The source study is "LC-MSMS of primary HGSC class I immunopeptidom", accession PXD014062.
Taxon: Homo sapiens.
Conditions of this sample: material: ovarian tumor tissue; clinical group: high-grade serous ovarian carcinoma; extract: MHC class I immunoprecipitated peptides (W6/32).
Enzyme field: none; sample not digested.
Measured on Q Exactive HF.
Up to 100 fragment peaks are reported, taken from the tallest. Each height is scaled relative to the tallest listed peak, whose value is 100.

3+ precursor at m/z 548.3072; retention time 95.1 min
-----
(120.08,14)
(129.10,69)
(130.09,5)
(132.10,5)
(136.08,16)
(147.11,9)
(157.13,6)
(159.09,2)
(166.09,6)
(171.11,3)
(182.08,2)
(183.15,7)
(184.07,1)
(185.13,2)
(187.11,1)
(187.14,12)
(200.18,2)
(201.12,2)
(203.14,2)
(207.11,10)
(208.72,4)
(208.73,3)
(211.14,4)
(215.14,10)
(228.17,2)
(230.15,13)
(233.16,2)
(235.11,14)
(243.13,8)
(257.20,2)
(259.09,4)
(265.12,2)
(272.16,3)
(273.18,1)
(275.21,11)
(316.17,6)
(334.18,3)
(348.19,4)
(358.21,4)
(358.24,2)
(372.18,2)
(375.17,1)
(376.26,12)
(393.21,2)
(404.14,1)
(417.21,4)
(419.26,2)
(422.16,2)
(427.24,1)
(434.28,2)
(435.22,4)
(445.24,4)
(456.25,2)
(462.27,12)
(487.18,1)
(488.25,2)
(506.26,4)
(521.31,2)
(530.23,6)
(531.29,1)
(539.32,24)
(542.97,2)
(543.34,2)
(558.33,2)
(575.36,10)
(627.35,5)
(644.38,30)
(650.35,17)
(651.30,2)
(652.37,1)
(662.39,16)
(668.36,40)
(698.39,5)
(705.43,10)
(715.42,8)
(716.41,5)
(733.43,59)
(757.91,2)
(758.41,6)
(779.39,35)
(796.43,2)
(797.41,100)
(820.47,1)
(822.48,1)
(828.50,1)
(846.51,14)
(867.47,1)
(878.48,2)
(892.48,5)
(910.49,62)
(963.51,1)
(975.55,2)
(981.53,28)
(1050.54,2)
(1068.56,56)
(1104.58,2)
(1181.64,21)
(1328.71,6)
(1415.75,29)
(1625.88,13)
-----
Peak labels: 147.11 = y1, 275.21 = y2, 376.26 = y3, 539.32 = y4, 668.36 = y5, 797.41 = y6, 910.49 = y7, 981.53 = y8, 1068.56 = y9, 1181.64 = y10, 1328.71 = y11, 1415.75 = y12, 757.91 = y13++, 228.17 = b2, 462.27 = b4, 575.36 = b5, 662.39 = b6, 733.43 = b7, 846.51 = b8, 975.55 = b9, 129.10 = y1-H2O, 130.09 = y1-NH3, 257.20 = y2-H2O, 358.24 = y3-H2O, 521.31 = y4-H2O, 650.35 = y5-H2O, 779.39 = y6-H2O, 892.48 = y7-H2O, 963.51 = y8-H2O, 1050.54 = y9-H2O, 211.14 = b2-NH3, 445.24 = b4-NH3, 558.33 = b5-NH3, 644.38 = b6-H2O, 715.42 = b7-H2O, 716.41 = b7-NH3, 358.21 = b7-H2O++, 828.50 = b8-H2O, 200.18 = a2, 434.28 = a4, 705.43 = a7, 157.13 = int. AL-CO, 185.13 = int. AL, 187.11 = int. VS, 201.12 = int. LS, 207.11 = int. SF-CO, 215.14 = int. LE-CO, 230.15 = int. TK, 235.11 = int. SF, 243.13 = int. LE, 259.09 = int. EE, 265.12 = int. YT, 272.16 = int. LSA, 316.17 = int. VSF-H2O, 334.18 = int. VSF, 348.19 = int. SFL, 372.18 = int. LEE, 393.21 = int. YTK, 404.14 = int. EEY-H2O, 422.16 = int. EEY, 435.22 = int. SFLS, 120.08 = imm. F, 136.08 = imm. Y
Best match: KVSFLSALEEYTKK
Estimated probability: 99%
Runners-up: none
Elemental formula: C76H123N17O23
Calculated monoisotopic mass: 1641.8978 Da
Precursor mass error: +1.2 ppm
Explained intensity: 88%
Bonds covered: 13 of 13
Residues whose order the peaks leave open: none